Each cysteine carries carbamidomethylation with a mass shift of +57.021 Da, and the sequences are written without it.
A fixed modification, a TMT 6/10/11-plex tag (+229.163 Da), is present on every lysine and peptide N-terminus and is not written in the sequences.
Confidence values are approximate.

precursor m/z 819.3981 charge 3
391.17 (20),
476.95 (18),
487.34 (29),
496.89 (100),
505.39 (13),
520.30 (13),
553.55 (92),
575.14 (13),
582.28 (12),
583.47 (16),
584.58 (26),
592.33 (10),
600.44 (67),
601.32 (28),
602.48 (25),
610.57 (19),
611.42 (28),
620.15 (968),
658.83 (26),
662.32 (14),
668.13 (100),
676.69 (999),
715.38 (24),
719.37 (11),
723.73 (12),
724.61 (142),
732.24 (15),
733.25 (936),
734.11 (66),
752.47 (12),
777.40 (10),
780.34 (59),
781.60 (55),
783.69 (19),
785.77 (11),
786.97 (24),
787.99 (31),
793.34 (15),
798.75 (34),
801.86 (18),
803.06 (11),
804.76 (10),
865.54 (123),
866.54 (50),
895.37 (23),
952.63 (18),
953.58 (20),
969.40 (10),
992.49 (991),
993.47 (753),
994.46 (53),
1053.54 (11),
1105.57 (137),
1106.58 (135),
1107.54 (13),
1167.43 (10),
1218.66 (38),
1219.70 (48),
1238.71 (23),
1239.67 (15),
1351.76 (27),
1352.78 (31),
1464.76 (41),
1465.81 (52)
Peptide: STSSCISTNALLPDPYESER, probability 0.99
Calculated monoisotopic mass: 2455.1740 Da | Intensity explained: 81% | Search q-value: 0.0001 | Source protein: Histone-lysine N-methyltransferase SETD7 (SETD7, Q8WTS6) | Protein positions: 196-215 | Taxon: Homo sapiens | Residues whose order the peaks leave open: S1-I6, S7-A10, P15-R20
Fragment annotation:
780.34 → y6+
895.37 → y7+
992.49 → y8+
496.89 → y8++
1105.57 → y9+
553.55 → y9++
1218.66 → y10+
865.54 → b6+
1238.71 → b10+
620.15 → b10++
1351.76 → b11+
676.69 → b11++
1464.76 → b12+
733.25 → b12++
781.60 → b13++
487.34 → b3-H2O+
866.54 → b6+ isotope
993.47 → y8+ isotope
1239.67 → b10+ isotope

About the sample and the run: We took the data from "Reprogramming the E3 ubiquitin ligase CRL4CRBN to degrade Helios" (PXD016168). Taxon: Homo sapiens. Experimental condition: run type: fraction series; strain: Jurkat; material: cells; health: T-cell acute lymphoblastic leukemia cell line; time: 4 hours; tmt channels: vehicle (DMSO) x3, ALV1 1 µM, ALV2 1 µM; fraction: 21. The proteins had been digested by trypsin. Data were collected with CID fragmentation on Orbitrap Fusion Lumos. The fragment scans are low resolution (about ±0.5 m/z).